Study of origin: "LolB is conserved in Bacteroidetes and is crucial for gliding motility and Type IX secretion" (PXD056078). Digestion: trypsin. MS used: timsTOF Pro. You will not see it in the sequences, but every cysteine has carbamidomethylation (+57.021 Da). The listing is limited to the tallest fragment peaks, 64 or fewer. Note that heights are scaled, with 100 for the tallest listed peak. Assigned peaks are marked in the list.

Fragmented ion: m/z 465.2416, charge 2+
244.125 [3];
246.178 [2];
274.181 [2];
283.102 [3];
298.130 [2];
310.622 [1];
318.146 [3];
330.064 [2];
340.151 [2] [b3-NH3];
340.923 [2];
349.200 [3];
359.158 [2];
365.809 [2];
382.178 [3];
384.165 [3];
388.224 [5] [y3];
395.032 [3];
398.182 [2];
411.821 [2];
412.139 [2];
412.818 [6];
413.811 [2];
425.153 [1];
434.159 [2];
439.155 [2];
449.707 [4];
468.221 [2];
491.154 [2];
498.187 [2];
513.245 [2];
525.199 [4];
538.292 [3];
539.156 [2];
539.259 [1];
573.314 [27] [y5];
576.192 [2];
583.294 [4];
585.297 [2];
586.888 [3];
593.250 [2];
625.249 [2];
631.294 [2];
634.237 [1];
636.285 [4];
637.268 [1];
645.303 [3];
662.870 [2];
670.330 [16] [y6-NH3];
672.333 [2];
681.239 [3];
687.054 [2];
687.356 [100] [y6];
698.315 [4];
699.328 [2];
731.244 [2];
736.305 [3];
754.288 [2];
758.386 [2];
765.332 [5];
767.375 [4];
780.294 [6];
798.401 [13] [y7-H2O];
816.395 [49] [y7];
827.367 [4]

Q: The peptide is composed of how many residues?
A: It contains 8 residues.

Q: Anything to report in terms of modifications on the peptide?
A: No, none.

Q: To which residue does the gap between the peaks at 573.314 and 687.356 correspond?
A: With a residue mass of 114.043, asparagine (N) matches the gap of 114.042.

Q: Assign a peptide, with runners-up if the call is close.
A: IENGQNVR - 95%

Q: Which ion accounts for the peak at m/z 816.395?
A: m/z 816.395 is due to y7, that is, the last 7 residues (ENGQNVR), charge 1+.